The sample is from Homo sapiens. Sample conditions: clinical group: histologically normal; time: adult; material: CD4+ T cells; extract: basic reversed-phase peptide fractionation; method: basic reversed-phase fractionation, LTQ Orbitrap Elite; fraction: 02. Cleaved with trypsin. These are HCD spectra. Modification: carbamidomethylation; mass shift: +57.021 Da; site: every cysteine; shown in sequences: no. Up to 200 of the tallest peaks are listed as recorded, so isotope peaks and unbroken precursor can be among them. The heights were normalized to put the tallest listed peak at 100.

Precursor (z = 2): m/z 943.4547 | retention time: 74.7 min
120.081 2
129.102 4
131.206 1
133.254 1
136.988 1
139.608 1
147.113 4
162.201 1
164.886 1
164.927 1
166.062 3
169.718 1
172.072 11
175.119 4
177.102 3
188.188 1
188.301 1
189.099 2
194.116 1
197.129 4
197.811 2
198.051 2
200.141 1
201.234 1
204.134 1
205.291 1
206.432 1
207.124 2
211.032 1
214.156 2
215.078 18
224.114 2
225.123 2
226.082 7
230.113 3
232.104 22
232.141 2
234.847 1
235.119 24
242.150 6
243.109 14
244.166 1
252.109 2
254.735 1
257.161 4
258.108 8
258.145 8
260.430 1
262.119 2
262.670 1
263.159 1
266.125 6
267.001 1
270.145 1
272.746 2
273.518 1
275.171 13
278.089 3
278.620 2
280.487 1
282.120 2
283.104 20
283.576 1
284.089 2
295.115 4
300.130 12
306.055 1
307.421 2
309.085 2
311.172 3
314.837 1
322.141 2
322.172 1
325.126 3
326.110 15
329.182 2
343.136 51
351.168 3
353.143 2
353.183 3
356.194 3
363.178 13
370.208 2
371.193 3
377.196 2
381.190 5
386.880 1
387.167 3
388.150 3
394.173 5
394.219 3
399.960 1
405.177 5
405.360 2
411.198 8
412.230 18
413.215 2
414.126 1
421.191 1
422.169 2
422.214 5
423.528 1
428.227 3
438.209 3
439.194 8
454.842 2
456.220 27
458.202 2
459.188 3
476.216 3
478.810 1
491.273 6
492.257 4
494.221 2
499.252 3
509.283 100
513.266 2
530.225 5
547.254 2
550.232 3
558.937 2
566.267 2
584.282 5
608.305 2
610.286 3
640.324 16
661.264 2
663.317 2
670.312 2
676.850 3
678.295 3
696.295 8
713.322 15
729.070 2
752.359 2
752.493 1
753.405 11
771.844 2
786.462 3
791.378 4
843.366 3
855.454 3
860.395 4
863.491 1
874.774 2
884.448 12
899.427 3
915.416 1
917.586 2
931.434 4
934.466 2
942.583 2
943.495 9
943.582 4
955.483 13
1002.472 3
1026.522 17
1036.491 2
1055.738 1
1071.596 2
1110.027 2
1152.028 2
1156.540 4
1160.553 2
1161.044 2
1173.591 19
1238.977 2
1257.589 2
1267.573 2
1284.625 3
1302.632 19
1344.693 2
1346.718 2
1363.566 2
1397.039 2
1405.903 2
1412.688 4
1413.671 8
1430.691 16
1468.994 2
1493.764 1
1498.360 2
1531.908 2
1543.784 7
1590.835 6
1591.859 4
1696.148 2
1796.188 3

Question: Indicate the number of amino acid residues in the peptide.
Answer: Peptide length = 16 residues.

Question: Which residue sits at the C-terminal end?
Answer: Residue: lysine (K).

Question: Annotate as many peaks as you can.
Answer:
120.081 immonium F
129.102 y1-H2O
147.113 y1
198.051 b2-NH3
207.124 int PH-CO
214.156 int QL-CO
215.078 b2
230.113 int QE-CO
235.119 int PH
242.150 int QL
243.109 int NQ
257.161 y2-H2O
258.108 int QE
258.145 y2-NH3
266.125 int HQ
275.171 y2
325.126 b3-H2O
326.110 b3-NH3
343.136 b3
353.183 int LQE-H2O
356.194 int NQL
363.178 int PHQ
370.208 int QLQ
371.193 int LQE
387.167 int QEF-H2O
394.219 y3-H2O
405.177 int QEF
412.230 y3
421.191 int FAAM
428.227 a4
438.209 b4-H2O
439.194 b4-NH3
456.220 b4
476.216 int QEFA
491.273 y4-H2O
492.257 y4-NH3
494.221 int MPHQ
499.252 int QLQE
509.283 y4
566.267 b5-H2O
584.282 b5
640.324 y5
696.295 b6-NH3
713.322 b6
753.405 y6
843.366 b7-NH3
860.395 b7
884.448 y7
931.434 b8
955.483 y8
1002.472 b9
1026.522 y9
1173.591 y10
1284.625 y11-H2O
1302.632 y11
1412.688 y12-H2O
1413.671 y12-NH3
1430.691 y12
1543.784 y13

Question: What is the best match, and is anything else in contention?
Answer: [Carbamyl]-GNQLQEFAAMLMPHQK
How sure: 0.99
Alternative assignments: n/a